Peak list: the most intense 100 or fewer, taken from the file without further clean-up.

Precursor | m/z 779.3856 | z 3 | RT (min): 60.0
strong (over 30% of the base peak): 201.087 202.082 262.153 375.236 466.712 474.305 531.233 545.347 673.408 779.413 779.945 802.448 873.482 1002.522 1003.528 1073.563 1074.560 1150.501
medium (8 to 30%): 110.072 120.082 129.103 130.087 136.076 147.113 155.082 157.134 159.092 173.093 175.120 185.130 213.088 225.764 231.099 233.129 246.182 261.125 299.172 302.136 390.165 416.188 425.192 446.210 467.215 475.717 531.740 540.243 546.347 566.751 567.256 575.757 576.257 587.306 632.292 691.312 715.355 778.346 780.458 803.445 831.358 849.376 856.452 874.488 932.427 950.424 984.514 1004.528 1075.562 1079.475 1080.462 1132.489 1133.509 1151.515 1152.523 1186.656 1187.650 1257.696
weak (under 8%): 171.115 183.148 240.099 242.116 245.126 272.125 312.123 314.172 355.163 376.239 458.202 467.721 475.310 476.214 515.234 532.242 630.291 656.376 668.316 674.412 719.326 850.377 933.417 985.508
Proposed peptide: LGQM(ox)SSASATEALAEAEQAVLSR
P(correct): 99%
Alternative assignments: n/a
PTMs: oxidation on M4
Elemental formula: C95H162N28O38S
Calculated monoisotopic mass: 2335.1326 Da
Explained intensity: 61%
Cleavages seen: 18 of 22
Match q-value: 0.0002
Precursor neutral mass: 2335.135 Da
Order taken from the database: L1-G2, S5-A7, S8-A9
What each peak is:
internal AT-H2O	155.082
internal AL-CO	157.134
b_2	171.115
internal AT	173.093
y_1	175.120
internal AL	185.130
internal EA	201.087
internal TE-H2O	213.088
internal TE	231.099
y_2-NH3	245.126
y_2	262.153
internal AEA	272.125
b_3	299.172
internal ATE	302.136
internal EAL	314.172
y_3	375.236
y_3 iso1	376.239
b_4	446.210
y_4	474.305
y_4 iso1	475.310
b_5-H2O	515.234
y_5	545.347
y_5 iso1	546.347
y_6-NH3	656.376
y_6	673.408
y_6 iso1	674.412
b_7	691.312
y_7	802.448
y_7 iso1	803.445
b_9-H2O	831.358
b_9	849.376
b_9 iso1	850.377
y_8-NH3	856.452
y_8	873.482
y_8 iso1	874.488
b_10-H2O	932.427
b_10-NH3	933.417
b_10	950.424
y_9-H2O	984.514
y_9-H2O iso1	985.508
y_9	1002.522
y_9 iso1	1003.528
y_9 iso2	1004.528
y_10	1073.563
y_10 iso1	1074.560
y_10 iso2	1075.562
b_11	1079.475
b_12-H2O	1132.489
b_12	1150.501
y_11	1186.656
y_11 iso1	1187.650
y_12	1257.696

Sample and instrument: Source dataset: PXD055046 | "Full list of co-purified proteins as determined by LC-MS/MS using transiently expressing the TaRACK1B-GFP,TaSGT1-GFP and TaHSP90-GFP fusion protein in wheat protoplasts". The sample originates from Triticum aestivum. Conditions of this sample: material: protoplasts; genotype: transient expression of TaSGT1-GFP; treatment: bait TaSGT1-GFP; time: 16 h after transfection; extract: immunoprecipitation eluate. Digested with trypsin. Spectra were acquired by HCD fragmentation.